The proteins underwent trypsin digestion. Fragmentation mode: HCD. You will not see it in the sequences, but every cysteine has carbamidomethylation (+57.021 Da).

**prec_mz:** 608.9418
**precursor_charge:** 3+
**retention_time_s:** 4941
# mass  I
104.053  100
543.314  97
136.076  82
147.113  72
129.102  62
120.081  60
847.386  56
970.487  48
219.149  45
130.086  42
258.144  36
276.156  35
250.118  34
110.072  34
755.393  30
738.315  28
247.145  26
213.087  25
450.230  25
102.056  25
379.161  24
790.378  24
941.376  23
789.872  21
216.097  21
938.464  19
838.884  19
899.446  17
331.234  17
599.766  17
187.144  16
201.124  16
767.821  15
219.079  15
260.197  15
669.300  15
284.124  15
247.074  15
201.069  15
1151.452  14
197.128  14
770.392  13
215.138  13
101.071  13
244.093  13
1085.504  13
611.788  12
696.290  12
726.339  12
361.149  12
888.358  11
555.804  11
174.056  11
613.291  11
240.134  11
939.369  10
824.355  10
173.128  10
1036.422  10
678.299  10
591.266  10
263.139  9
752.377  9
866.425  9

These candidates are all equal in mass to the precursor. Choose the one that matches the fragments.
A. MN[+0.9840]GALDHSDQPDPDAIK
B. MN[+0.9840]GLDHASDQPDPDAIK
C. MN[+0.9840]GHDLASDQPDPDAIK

MN[+0.9840]GALDHSDQPDPDAIK, option A. b and y ions matched: 11 for A, 9 for B and 9 for C.

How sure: firm
Ions assigned: [(147.113, "y1"), (260.197, "y2"), (331.234, "y3"), (543.314, "y5"), (755.393, "y7"), (1085.504, "y10"), (611.788, "y11^2"), (669.300, "y12^2"), (789.872, "y15^2"), (847.386, "y16^2"), (247.074, "b2"), (129.102, "y1-18"), (130.086, "y1-17"), (866.425, "y8-17"), (219.079, "a2"), (244.093, "internal N[+0.9840]GA"), (284.124, "internal PDA"), (101.071, "Q immonium"), (104.053, "M immonium"), (110.072, "H immonium"), (790.378, "y15^2 13C")]